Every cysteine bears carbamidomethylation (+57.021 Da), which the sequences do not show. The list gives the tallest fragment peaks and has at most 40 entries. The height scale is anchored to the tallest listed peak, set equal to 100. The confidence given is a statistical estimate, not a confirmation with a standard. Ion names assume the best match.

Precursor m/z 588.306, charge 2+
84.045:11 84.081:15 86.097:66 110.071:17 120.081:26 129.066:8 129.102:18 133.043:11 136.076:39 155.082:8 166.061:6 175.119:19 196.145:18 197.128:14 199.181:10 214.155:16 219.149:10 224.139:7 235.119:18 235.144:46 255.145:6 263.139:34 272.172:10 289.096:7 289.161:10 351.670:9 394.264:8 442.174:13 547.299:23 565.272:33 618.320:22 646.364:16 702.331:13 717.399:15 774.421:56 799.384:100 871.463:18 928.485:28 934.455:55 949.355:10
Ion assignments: y(1)+ 175.119, y(2)+ 272.172, y(4)+ 547.299, y(5)+ 646.364, y(6)+ 717.399, y(7)+ 774.421, y(8)+ 934.455, y(2)-NH3+ 255.145, b(2)-H2O+ 224.139, b(4)-NH3+ 442.174, a(2)+ 214.155, internal CGA 289.096, imm. Q-NH3 84.045, imm. L/I 86.097, imm. F 120.081, imm. C(cam) 133.043
Top candidate: QICGAVFQPR, probability 0.99
PTMs: only the fixed ones
Molecular formula: C51H82N16O14S
Explained intensity: 41%
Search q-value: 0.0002

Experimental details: Sample source (organism): Schistosoma mansoni. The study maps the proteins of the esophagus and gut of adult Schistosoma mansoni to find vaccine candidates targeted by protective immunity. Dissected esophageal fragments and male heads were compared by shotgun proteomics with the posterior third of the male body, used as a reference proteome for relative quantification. Conditions of this sample: material: esophageal fragment; time: adult, 45 days after mouse infection. Digestion enzyme: trypsin.